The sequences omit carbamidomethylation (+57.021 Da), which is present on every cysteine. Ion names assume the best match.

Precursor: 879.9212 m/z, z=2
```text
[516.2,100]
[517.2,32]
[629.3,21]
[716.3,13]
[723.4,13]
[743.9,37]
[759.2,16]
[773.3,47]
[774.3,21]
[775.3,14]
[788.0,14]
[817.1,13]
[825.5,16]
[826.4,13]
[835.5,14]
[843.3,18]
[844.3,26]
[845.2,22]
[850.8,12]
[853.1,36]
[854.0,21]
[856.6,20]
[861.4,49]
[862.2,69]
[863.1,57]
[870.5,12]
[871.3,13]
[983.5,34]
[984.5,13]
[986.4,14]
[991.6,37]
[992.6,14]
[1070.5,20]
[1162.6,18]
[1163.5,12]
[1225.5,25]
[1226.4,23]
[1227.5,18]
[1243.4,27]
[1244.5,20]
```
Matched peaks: 516.2 (y4), 629.3 (y5 +L), 716.3 (y6 +S), 773.3 (y7 +G), 983.5 (y9 +PI), 1070.5 (y10 +S), 723.4 (y13 2+ +NTC), 788.0 (y14 2+ +E), 844.3 (y15 2+ +L), 986.4 (b9), 1243.4 (b12 +GSL), 759.2 (b7-NH3), 1225.5 (b12-H2O), 517.2 (y4 isotope), 774.3 (y7 isotope), 984.5 (y9 isotope), 1226.4 (b12-H2O isotope), 1244.5 (b12 isotope)
Rank 1: ALENTCSPIGSLPEDR (0.99)
Molecular formula: C72H119N21O28S | Calculated monoisotopic mass: 1757.8254 Da | Error: +1.4 ppm | Matched intensity: 47% | Bonds covered: 9 of 15 | Observed mass: 1757.828 Da

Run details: Digestion enzyme: trypsin. Note that fragmentation was by CID. Fragment tolerance: 0.5 m/z.